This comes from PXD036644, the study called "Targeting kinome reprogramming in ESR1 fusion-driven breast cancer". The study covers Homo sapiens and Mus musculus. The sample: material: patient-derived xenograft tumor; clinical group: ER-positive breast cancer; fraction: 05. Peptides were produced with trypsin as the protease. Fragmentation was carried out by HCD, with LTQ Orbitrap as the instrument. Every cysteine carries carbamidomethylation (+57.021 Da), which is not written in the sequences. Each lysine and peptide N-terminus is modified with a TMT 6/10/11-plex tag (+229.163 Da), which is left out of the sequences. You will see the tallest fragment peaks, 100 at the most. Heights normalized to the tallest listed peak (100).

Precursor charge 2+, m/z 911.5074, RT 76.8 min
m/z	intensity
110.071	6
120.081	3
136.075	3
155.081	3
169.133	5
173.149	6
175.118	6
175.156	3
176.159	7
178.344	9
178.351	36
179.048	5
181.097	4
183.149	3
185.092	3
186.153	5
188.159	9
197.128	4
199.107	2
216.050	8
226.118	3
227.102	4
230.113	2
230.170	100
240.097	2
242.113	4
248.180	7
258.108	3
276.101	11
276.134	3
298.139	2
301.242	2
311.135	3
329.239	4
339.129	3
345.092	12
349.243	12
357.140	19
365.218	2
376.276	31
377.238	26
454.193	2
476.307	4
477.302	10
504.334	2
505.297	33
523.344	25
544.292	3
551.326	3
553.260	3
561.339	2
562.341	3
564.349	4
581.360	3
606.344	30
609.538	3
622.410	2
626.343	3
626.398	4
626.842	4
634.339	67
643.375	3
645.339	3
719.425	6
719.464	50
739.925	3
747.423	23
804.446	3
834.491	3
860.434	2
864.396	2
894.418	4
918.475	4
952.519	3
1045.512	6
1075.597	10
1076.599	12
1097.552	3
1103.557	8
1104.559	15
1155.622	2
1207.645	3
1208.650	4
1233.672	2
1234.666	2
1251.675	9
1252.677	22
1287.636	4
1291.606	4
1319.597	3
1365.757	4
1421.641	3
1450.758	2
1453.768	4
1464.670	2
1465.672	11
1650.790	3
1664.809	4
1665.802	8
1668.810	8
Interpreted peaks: [(120.081, "imm. F"), (230.170, "intact tag"), (242.113, "internal PGS"), (349.243, "a1"), (357.140, "internal PGSD"), (376.276, "y1"), (377.238, "b1"), (454.193, "internal PGSDP"), (477.302, "a2"), (505.297, "b2"), (523.344, "y2"), (553.260, "internal PGSDPV"), (606.344, "a3"), (622.410, "y3"), (634.339, "b3"), (719.425, "a4"), (719.464, "y4"), (747.423, "b4"), (834.491, "y5"), (1075.597, "y8"), (1076.599, "y8 iso1"), (1103.557, "b8")]
Proposed sequence: FQELPGSDPVFK
Confidence: high
Not ruled out: none
Modified residues: only the fixed ones
Calculated mass: 1821.0078 Da
Explained intensity: 56%
Measured neutral mass: 1821.000 Da